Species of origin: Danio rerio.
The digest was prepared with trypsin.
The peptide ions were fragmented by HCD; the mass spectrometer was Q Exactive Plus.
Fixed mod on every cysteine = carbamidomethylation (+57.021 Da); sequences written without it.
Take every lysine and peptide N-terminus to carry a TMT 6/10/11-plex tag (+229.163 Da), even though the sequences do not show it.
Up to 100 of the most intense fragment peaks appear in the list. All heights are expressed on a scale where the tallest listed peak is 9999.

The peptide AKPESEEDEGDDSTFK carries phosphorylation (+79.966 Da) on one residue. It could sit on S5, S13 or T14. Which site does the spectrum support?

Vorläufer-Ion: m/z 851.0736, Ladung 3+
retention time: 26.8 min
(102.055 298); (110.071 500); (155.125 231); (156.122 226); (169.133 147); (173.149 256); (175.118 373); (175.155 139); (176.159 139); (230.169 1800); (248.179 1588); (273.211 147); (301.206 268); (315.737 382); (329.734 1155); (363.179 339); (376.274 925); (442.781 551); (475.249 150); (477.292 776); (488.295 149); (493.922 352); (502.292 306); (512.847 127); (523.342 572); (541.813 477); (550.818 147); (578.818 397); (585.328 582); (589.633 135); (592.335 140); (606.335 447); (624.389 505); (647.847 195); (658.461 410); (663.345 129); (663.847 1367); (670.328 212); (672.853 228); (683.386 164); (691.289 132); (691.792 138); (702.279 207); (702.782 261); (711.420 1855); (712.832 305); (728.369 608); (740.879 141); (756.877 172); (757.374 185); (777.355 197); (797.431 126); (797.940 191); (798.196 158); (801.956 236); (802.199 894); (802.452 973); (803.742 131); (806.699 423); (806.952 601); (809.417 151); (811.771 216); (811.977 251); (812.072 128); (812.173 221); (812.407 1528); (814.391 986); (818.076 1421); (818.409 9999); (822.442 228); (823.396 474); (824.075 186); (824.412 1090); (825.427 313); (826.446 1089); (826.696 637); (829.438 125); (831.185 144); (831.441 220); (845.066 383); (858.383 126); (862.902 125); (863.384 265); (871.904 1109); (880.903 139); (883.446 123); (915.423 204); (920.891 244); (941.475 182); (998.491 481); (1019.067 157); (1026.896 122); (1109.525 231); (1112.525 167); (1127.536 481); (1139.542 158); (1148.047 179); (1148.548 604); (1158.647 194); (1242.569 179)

The modification is located at S5, i.e. AKPES(ph)EEDEGDDSTFK. Fits S5, not S13: y4 at 711.420, y5 at 826.446 and y7 at 998.491. y3 at 624.389, y4 at 711.420 and y5 at 826.446 will fit S5 but will not fit T14.

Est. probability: 99%
Peaks accounted for: 376.274 is y1 | 523.342 is y2 | 624.389 is y3 | 711.420 is y4 | 826.446 is y5 | 941.475 is y6 | 998.491 is y7 | 1127.536 is y8 | 1242.569 is y9 | 301.206 is b1 | 658.461 is b2 | 329.734 is b2²⁺ | 442.781 is b4²⁺ | 712.832 is b8²⁺ | 777.355 is b9²⁺ | 863.384 is b11²⁺ | 920.891 is b12²⁺ | 809.417 is y5-NH3 | 1109.525 is y8-H2O | 477.292 is b5-H3PO4²⁺ | 541.813 is b6-H3PO4²⁺ | 606.335 is b7-H3PO4²⁺ | 663.847 is b8-H3PO4²⁺ | 728.369 is b9-H3PO4²⁺ | 756.877 is b10-H3PO4²⁺ | 814.391 is b11-H3PO4²⁺ | 871.904 is b12-H3PO4²⁺ | 915.423 is b13-H3PO4²⁺ | 273.211 is a1 | 818.409 is parent-H3PO4³⁺ | 845.066 is parent-H2O³⁺ | 102.055 is Imm-E | 230.169 is intact tag | 757.374 is b10-H3PO4²⁺ isotope